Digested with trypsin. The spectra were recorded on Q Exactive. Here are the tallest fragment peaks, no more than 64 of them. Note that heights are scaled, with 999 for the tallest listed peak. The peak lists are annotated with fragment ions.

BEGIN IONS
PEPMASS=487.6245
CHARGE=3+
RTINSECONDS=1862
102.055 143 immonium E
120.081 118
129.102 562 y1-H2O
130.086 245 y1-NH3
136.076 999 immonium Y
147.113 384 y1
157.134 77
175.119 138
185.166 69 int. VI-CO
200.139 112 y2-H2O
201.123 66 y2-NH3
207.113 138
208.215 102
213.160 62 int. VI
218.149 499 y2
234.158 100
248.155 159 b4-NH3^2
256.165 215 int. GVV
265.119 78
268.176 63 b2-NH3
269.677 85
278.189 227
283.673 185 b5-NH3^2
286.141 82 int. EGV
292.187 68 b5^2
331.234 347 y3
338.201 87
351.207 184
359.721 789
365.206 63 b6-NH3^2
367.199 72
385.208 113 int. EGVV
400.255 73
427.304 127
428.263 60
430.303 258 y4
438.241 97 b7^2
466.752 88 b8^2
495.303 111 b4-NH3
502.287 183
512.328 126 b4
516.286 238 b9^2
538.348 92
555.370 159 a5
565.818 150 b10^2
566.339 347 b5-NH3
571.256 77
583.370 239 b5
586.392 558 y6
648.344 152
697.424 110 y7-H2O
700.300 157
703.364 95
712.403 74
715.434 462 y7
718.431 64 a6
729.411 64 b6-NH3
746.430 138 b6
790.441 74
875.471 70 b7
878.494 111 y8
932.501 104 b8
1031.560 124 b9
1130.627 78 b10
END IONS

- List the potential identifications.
  KRVQAYEGVVIAK
Probability: 99%
Runners-up: -

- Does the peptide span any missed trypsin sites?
  Yes, 2: after K1 and R2.

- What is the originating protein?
  Large ribosomal subunit protein bL19 (rplS, A0A104HHL0, Burkholderia ubonensis), residues 42 to 54.